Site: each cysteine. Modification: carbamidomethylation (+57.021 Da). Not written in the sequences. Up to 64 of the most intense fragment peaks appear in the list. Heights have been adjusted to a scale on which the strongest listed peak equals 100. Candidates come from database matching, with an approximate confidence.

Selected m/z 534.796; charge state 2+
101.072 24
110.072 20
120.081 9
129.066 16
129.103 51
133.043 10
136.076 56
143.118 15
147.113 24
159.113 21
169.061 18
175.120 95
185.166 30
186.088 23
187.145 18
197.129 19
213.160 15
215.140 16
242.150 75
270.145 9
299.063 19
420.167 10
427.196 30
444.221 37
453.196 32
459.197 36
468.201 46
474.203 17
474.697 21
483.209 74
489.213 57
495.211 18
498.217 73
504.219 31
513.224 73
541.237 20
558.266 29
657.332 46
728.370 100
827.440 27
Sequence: GALVAVNPGDR
Estimated confidence: 0.99
Other possibilities: none
Modified residues: none
Explained intensity: 37%
Bonds covered: 7 of 10
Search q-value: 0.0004
Identified fragments: 101.072 = a2, 129.066 = b2, 175.120 = y1, 242.150 = b3, 427.196 = y4-NH3, 444.221 = y4, 541.237 = y5-NH3, 558.266 = y5, 657.332 = y6, 728.370 = y7, 827.440 = y8

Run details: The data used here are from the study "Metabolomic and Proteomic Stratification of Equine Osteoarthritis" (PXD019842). Sample from Equus caballus. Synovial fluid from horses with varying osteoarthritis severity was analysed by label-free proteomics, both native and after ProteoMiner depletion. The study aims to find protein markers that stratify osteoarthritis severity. Experimental condition: material: synovial fluid; extract: ProteoMiner depleted. Peptides were produced with trypsin as the protease. The instrument was Q Exactive.